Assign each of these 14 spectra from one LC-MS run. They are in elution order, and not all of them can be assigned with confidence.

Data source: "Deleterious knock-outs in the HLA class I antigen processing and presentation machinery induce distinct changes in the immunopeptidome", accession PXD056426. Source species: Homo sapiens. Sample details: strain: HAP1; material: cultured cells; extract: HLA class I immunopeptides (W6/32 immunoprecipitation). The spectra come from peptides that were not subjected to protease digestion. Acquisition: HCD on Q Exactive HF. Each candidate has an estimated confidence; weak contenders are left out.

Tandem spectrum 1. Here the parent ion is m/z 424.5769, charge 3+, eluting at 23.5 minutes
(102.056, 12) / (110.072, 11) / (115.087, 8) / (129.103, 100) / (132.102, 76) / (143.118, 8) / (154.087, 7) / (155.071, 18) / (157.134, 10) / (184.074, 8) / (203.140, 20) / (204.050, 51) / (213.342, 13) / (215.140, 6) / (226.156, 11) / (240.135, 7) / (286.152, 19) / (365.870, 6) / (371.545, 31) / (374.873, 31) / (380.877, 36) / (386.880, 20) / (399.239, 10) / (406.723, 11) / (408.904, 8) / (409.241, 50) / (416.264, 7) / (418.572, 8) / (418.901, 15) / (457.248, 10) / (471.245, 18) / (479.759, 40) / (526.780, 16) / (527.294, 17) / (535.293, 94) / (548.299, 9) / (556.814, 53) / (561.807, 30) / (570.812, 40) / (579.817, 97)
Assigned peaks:
y1	132.102
y2	203.140
b2	286.152
b3	399.239
b4	527.294
b6^2	406.723
b7^2	471.245
b8^2	535.293
b9^2	570.812
b8-NH3^2	526.780
b9-H2O^2	561.807
prec-H2O^3	418.572
prec-NH3^3	418.901
imm. E	102.056
First choice: RELQEREKAL
P(correct): 99%
Precursor error: +7.5 ppm | Measured neutral mass: 1270.709 Da

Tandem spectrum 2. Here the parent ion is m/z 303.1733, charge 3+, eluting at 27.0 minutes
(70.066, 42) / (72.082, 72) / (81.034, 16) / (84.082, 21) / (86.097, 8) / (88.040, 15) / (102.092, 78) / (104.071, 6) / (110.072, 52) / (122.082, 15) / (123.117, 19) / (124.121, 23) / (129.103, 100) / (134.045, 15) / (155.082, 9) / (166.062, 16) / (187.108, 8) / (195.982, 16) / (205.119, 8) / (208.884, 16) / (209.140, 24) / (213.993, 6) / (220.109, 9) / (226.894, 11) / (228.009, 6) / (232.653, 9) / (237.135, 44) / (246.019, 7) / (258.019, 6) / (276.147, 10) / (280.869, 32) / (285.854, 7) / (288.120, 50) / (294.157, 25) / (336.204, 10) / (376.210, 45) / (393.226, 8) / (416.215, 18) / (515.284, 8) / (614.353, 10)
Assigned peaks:
y1	134.045
y3	288.120
y4	416.215
y5	515.284
y6	614.353
y7^2	376.210
b3	294.157
b4	393.226
b3-H2O	276.147
a2	129.103
PG internal	155.082
VH-CO internal	209.140
VH internal	237.135
VHV internal	336.204
imm. P	70.066
imm. V	72.082
imm. K-NH3	84.082
imm. D	88.040
imm. H	110.072
First choice: GVHVVKPGD
P(correct): 99%
Precursor error: +6.3 ppm | Measured neutral mass: 906.498 Da

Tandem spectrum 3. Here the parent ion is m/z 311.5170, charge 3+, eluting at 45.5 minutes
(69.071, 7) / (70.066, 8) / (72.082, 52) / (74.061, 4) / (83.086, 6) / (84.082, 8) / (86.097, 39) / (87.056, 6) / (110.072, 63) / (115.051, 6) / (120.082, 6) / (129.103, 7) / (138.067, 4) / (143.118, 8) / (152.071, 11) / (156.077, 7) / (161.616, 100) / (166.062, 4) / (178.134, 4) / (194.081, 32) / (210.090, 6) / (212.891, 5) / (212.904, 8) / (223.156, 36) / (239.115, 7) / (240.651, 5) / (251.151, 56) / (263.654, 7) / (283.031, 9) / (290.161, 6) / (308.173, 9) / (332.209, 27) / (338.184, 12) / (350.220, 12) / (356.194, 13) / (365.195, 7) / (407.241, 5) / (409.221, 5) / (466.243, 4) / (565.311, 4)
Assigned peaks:
y3	356.194
y5^2	263.654
b2	251.151
b3	350.220
b4	407.241
y3-H2O	338.184
y6-H2O	565.311
b3-H2O	332.209
a2	223.156
GG-CO internal	87.056
GG internal	115.051
HT internal	239.115
GLH internal	308.173
GGLH internal	365.195
GLHT internal	409.221
imm. V	72.082
imm. T	74.061
imm. L/I	86.097
imm. H	110.072
First choice: HLVGGLHTV
P(correct): 99%
Precursor error: +5.6 ppm | Measured neutral mass: 931.529 Da

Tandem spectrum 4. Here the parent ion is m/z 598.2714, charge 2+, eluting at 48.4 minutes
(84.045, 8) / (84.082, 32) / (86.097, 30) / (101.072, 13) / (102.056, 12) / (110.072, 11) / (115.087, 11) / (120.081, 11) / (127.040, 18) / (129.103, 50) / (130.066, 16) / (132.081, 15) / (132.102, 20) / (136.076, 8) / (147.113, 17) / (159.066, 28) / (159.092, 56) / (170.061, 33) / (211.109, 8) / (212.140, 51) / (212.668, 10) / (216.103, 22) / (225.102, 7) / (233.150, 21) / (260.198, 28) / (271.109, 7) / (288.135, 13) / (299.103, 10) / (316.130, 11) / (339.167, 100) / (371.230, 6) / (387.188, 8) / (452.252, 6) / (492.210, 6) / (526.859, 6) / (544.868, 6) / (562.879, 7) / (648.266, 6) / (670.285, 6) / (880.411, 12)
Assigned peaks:
y1	132.102
y2	233.150
y8	880.411
b2	316.130
b6-NH3	670.285
a2	288.135
imm. E-H2O	84.045
imm. K-NH3	84.082
imm. L/I	86.097
imm. E	102.056
imm. W	159.092
First choice: WEGKADM[Oxidation]ETL
P(correct): 90%
Precursor error: +4.6 ppm | Measured neutral mass: 1194.528 Da

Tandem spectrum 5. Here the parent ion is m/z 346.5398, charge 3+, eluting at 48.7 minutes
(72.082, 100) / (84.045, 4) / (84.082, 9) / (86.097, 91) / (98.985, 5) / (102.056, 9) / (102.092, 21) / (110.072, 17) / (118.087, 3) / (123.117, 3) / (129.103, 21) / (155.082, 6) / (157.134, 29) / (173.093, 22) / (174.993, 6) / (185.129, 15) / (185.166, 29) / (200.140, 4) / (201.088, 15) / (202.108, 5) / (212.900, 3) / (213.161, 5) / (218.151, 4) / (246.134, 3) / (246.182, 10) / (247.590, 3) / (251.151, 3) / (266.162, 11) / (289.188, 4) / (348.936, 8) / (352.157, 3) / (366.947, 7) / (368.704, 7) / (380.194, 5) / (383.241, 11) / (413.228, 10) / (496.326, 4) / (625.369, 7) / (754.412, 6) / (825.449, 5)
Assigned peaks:
y1	118.087
y2	246.182
y3	383.241
y4	496.326
y5	625.369
y6	754.412
y7	825.449
y7^2	413.228
b2	213.161
y6-H2O^2	368.704
a2	185.166
LA-CO internal	157.134
AE-CO internal	173.093
LA internal	185.129
AE internal	201.088
LH internal	251.151
HK internal	266.162
ELH internal	380.194
imm. V	72.082
imm. E-H2O	84.045
imm. K-NH3	84.082
imm. L/I	86.097
imm. E	102.056
imm. H	110.072
First choice: VLAEELHKV
P(correct): 99%
Precursor error: +5.7 ppm | Measured neutral mass: 1036.598 Da

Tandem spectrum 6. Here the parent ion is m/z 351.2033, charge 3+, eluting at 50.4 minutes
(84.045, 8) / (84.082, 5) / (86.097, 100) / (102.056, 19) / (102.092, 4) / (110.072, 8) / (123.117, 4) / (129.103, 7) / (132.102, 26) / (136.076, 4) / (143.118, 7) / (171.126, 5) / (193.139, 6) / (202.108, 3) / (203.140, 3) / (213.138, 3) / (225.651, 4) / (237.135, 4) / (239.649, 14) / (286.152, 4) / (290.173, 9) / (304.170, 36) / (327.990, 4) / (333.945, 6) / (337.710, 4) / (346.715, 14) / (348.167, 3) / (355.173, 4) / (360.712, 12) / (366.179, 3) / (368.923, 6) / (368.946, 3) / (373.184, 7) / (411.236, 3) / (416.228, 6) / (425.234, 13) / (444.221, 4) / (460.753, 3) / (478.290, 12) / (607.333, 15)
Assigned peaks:
y1	132.102
y2	203.140
b4	478.290
b4^2	239.649
b5	607.333
b5^2	304.170
b6^2	360.712
b7^2	425.234
b8^2	460.753
b7-H2O^2	416.228
imm. E-H2O	84.045
imm. L/I	86.097
imm. E	102.056
imm. H	110.072
First choice: RLAHEIEAL
P(correct): 99%
Precursor error: +5.6 ppm | Measured neutral mass: 1050.588 Da

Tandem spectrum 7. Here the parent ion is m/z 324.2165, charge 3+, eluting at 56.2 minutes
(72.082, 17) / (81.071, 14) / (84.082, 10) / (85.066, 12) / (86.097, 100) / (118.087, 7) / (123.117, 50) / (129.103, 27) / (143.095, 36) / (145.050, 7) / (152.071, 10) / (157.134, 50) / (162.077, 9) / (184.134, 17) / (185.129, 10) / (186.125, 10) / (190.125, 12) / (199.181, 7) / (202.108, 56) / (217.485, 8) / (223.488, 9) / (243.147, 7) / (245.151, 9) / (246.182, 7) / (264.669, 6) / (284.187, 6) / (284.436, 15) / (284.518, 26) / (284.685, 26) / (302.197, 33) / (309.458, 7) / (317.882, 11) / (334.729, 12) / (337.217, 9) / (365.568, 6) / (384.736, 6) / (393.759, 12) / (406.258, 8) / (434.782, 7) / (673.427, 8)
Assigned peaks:
y1	118.087
y2	246.182
y6	673.427
y6^2	337.217
y7^2	393.759
b2	185.129
a2	157.134
imm. V	72.082
imm. K-NH3	84.082
imm. L/I	86.097
First choice: ALLGKIEKV
P(correct): 99%
Precursor error: +5.6 ppm | Measured neutral mass: 969.628 Da

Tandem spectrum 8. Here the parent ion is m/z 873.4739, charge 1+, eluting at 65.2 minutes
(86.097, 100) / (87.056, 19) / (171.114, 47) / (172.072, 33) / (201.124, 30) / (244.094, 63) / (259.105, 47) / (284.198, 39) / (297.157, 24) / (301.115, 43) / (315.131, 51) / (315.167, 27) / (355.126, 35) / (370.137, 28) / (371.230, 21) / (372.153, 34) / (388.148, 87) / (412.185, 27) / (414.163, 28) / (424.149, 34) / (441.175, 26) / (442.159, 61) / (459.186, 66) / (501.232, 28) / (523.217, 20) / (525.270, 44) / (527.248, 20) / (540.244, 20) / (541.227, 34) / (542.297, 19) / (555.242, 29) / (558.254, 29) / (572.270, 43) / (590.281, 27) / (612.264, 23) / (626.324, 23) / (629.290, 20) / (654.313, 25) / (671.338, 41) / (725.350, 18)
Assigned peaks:
y6	590.281
b2	171.114
b3	284.198
b4	371.230
b6	542.297
b7	671.338
y6-H2O	572.270
b6-NH3	525.270
b7-NH3	654.313
b8-NH3	725.350
SGN internal	259.105
GNE internal	301.115
NEA internal	315.131
GNEA internal	372.153
SGNE internal	388.148
imm. L/I	86.097
imm. N	87.056
First choice: VAISGNEAL
P(correct): 99%
Precursor error: +7.2 ppm | Measured neutral mass: 872.467 Da

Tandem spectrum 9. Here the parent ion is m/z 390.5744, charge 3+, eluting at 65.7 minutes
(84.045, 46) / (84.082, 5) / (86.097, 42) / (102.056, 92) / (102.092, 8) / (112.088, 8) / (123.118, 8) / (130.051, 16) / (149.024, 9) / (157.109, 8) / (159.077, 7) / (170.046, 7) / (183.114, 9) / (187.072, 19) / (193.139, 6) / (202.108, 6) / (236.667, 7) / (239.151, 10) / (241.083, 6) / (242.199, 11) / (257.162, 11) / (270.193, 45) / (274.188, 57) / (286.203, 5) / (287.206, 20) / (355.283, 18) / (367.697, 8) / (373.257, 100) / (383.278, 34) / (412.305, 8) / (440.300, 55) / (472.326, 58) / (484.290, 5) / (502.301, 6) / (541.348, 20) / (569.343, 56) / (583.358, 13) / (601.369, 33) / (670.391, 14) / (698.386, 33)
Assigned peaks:
y2	274.188
y3	373.257
y4	472.326
y4^2	236.667
y5	601.369
b2	270.193
b3	383.278
b4	440.300
b5	569.343
b6	698.386
y2-NH3	257.162
y5-H2O	583.358
a2	242.199
a3	355.283
a4	412.305
a5	541.348
a6	670.391
GE-CO internal	159.077
GE internal	187.072
EVVR internal	484.290
imm. E-H2O	84.045
imm. L/I	86.097
imm. E	102.056
imm. R-NH3	112.088
First choice: RLLGEEVVRV
P(correct): 99%
Precursor error: +7.3 ppm | Measured neutral mass: 1168.701 Da

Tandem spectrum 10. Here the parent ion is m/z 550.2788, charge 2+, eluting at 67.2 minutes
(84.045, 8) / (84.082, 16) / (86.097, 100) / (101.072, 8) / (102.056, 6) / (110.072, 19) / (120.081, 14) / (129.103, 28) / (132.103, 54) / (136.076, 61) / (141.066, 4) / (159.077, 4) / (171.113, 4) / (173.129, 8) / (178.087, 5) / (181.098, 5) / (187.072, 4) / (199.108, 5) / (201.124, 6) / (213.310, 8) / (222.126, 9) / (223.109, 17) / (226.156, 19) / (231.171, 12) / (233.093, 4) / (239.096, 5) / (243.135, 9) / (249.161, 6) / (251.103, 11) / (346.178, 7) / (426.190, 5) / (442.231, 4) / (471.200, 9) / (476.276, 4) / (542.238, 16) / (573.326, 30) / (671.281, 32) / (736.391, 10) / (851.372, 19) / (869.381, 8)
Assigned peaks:
y1	132.103
y2	231.171
b2	187.072
b4	471.200
b5	542.238
b6	671.281
b8	869.381
b8-H2O	851.372
b8-H2O^2	426.190
a2	159.077
PT-CO internal	171.113
TV-CO internal	173.129
PT-H2O internal	181.098
PT internal	199.108
TV internal	201.124
imm. E-H2O	84.045
imm. L/I	86.097
imm. E	102.056
imm. H	110.072
imm. F	120.081
First choice: GEFHAEPTVI
P(correct): 99%
Precursor error: +7.7 ppm | Measured neutral mass: 1098.543 Da

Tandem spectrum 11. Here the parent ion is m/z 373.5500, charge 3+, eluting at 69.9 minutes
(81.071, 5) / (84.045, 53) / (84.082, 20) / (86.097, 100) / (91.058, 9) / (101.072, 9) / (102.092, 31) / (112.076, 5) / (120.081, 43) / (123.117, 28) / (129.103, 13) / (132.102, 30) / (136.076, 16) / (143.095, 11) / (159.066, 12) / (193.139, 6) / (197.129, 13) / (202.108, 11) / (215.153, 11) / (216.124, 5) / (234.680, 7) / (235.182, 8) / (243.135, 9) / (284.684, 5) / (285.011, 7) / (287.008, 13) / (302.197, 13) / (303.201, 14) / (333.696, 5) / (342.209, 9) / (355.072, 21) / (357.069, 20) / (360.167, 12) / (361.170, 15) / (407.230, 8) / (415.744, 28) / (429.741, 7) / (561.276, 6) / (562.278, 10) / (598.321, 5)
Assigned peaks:
y1	132.102
y5	598.321
imm. L/I	86.097
imm. F	120.081
First choice: FLIFTAFFI
P(correct): 80%
Runners-up: something else (20%)
Measured neutral mass: 1117.628 Da

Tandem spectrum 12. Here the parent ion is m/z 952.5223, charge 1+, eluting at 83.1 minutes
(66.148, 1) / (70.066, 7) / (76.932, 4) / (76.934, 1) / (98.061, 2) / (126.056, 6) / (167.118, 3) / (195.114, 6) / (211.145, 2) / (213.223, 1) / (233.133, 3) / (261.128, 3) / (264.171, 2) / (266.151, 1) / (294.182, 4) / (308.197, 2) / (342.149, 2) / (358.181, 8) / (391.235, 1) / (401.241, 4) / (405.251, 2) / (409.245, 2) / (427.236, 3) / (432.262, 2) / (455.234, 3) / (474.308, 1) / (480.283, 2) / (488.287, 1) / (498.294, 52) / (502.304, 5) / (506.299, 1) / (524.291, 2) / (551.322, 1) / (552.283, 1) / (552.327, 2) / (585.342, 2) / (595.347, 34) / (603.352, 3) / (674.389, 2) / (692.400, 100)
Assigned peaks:
y4	401.241
y5	498.294
y6	595.347
y7	692.400
b2	261.128
b3	358.181
b4	455.234
b5	552.283
y5-H2O	480.283
y7-H2O	674.389
b3-CH4SO	294.182
b4-CH4SO	391.235
b5-CH4SO	488.287
b6-CH4SO	585.342
a2	233.133
a4	427.236
a5	524.291
PP-CO internal	167.118
PP internal	195.114
LP internal	211.145
LPP internal	308.197
LPPP internal	405.251
PPLT internal	409.245
PPPPL internal	502.304
PPPLT internal	506.299
PPPPLT internal	603.352
imm. P	70.066
First choice: M[Oxidation]LPPPPLTA
P(correct): 99%
Precursor error: +5.3 ppm | Measured neutral mass: 951.515 Da

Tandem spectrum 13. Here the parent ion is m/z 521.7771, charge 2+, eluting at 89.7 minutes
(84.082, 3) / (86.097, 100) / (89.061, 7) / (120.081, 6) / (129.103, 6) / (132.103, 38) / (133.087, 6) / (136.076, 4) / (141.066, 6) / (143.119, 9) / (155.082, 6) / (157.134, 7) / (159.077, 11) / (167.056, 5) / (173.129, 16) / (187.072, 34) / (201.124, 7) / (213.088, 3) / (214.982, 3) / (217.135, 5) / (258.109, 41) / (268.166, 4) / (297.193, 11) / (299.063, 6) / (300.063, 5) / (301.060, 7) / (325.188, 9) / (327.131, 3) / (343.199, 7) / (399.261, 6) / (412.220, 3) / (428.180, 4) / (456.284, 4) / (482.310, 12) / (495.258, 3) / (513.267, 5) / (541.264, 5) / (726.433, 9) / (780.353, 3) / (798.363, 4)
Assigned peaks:
y1	132.103
y4	399.261
y5	456.284
b2	187.072
b3	258.109
b9	798.363
b9-H2O	780.353
a2	159.077
prec-NH3^2	513.267
GP internal	155.082
PGI internal	268.166
GPGI internal	325.188
DGPG internal	327.131
imm. L/I	86.097
First choice: GEAITDGPGIL
P(correct): 99%
Precursor error: +5.2 ppm | Measured neutral mass: 1041.540 Da

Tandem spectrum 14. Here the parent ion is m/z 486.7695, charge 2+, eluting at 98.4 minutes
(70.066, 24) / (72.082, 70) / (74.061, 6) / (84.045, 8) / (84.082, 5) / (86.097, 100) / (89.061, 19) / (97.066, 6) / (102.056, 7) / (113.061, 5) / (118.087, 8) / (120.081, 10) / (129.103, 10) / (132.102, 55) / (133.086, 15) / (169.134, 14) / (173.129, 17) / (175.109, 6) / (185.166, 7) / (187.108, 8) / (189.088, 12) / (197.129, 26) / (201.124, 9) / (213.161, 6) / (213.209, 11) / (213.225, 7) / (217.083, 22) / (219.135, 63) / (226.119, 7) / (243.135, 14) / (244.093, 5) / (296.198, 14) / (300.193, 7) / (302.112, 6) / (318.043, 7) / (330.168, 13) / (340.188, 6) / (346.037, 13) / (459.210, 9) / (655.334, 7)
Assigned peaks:
y1	132.102
y2	219.135
b2	217.083
b3	330.168
b4	459.210
b6	655.334
y2-H2O	201.124
y3-H2O	300.193
a2	189.088
PV-CO internal	169.134
VS internal	187.108
PV internal	197.129
EL internal	243.135
PVV internal	296.198
LEP internal	340.188
imm. P	70.066
imm. V	72.082
imm. E-H2O	84.045
imm. L/I	86.097
imm. E	102.056
First choice: SELEPVVSL
P(correct): 99%
Precursor error: +7.1 ppm | Measured neutral mass: 971.524 Da